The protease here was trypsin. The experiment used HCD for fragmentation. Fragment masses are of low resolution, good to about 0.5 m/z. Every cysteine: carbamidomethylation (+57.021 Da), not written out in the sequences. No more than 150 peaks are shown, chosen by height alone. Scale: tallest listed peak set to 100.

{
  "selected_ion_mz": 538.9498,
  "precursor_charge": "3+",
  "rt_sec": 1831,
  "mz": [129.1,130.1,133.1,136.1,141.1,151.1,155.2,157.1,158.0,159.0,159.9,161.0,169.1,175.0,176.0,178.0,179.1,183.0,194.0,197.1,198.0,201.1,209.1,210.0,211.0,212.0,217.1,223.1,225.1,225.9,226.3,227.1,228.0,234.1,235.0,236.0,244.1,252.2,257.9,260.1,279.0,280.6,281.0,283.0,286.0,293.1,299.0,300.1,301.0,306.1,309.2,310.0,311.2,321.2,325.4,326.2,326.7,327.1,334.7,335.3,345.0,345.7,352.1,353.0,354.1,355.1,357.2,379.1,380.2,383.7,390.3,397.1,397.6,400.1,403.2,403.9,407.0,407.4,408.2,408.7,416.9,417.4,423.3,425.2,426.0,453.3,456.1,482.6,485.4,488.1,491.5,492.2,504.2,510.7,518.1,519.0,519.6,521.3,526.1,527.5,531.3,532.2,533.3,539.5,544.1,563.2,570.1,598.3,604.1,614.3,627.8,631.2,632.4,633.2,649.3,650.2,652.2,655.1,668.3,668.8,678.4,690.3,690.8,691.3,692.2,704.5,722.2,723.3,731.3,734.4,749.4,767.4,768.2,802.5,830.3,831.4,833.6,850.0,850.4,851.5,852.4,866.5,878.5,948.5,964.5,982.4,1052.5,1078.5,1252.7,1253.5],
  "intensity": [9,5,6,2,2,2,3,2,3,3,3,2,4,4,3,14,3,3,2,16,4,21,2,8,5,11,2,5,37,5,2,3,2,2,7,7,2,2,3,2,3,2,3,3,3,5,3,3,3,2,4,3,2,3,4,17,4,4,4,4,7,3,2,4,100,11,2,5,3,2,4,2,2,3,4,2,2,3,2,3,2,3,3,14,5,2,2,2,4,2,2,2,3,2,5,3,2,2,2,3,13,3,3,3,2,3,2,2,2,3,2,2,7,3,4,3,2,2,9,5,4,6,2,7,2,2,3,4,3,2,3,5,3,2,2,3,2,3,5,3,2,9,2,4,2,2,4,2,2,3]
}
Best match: HPQEASVVVHQVER
Probability: 99%
Modified residues: none
Precursor mass error: +0.1 ppm
Share of listed intensity explained: 8%
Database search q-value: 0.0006
Termini: one end was not made by the enzyme
Residues the ladder does not order: H1-Q3, E4-A5, S6-V7, V12-R14
Fragment ions: y4 at 531.3; y5 at 668.3; y7 at 866.5; y6 at 767.4; y3 at 403.2; y9 at 1052.5; b5 at 563.2; y6+i at 768.2; y4+i at 532.2; y11 at 1252.7